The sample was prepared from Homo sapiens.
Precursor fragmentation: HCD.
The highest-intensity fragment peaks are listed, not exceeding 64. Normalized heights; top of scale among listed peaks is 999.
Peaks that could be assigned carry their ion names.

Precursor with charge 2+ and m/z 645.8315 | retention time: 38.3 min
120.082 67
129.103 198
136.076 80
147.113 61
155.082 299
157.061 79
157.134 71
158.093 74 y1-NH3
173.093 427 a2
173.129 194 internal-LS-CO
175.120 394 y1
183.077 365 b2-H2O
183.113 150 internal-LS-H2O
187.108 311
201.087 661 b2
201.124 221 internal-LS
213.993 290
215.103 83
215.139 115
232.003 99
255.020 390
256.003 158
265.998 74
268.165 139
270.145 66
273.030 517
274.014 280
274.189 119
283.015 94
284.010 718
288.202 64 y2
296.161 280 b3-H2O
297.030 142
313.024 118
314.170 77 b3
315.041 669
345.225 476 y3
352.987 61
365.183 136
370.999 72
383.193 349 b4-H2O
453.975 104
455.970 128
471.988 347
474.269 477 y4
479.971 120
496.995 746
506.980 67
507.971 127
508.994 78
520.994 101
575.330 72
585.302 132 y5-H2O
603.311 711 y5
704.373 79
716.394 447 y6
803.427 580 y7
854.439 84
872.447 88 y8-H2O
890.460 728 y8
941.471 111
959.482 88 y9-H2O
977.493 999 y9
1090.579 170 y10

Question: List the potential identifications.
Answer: Q[+0.9840]ALSSSIEEGLR
Probability correct: 0.99
Other contenders: nothing close

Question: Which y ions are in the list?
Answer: y1, y2, y3, y4, y5, y6, y7, y8, y9 and y10.

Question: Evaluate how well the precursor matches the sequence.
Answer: That is an error of +1.7 ppm, since the calculated m/z is 645.8304.

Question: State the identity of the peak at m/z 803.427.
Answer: At m/z 803.427 the ion is y7, which denotes the last 7 residues (SIEEGLR), charge 1+.